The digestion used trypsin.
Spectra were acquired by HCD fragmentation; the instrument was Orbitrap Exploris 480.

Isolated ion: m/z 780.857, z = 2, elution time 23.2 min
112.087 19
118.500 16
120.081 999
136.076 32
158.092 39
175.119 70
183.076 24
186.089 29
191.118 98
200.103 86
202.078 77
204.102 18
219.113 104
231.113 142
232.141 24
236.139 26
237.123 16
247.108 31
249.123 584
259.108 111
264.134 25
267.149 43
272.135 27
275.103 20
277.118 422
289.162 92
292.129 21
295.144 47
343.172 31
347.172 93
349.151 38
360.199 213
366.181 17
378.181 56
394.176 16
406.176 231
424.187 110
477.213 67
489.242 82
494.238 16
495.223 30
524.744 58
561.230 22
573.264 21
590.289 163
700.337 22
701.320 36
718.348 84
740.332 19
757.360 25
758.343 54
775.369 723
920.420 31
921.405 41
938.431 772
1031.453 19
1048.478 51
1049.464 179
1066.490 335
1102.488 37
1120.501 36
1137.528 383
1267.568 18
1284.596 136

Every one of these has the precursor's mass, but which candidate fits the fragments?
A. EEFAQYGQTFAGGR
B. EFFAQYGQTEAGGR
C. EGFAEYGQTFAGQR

B
b and y ions matched: 4 for A, 15 for B and 2 for C.

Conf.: 99%
Explained peaks: 120.081 (imm(F)); 938.431 (y9); 775.369 (y8); 249.123 (a2); 277.118 (b2); 1137.528 (y11); 1066.490 (y10); 406.176 (b3-H2O); 360.199 (y4); 1049.464 (y10-NH3); 590.289 (y6); 1284.596 (y12); 259.108 (b2-H2O); 424.187 (b3); 219.113 (int(FA)); 191.118 (int(FA-CO)); 347.172 (int(FAQ)); 289.162 (y3); 200.103 (int(AQ)); 718.348 (y7); 489.242 (y5); 175.119 (y1); 477.213 (b4-H2O); 524.744 (y10-H2O++); 758.343 (y8-NH3); 1048.478 (y10-H2O); 295.144 (int(FF)); 267.149 (int(FF-CO)); 921.405 (y9-NH3); 158.092 (y1-NH3); 349.151 (int(QYG)); 701.320 (y7-NH3); 1120.501 (y11-NH3); 136.076 (imm(Y)); 343.172 (y4-NH3); 920.420 (y9-H2O); 495.223 (b4); 186.089 (int(GQ)); 272.135 (y3-NH3); 757.360 (y8-H2O); 264.134 (int(QY-CO)); 232.141 (y2); 700.337 (y7-H2O); 573.264 (y6-NH3); 292.129 (int(QY)); 112.087 (imm(R-NH3)); 1267.568 (y12-NH3); 366.181 (int(FFA)); 494.238 (int(FFAQ))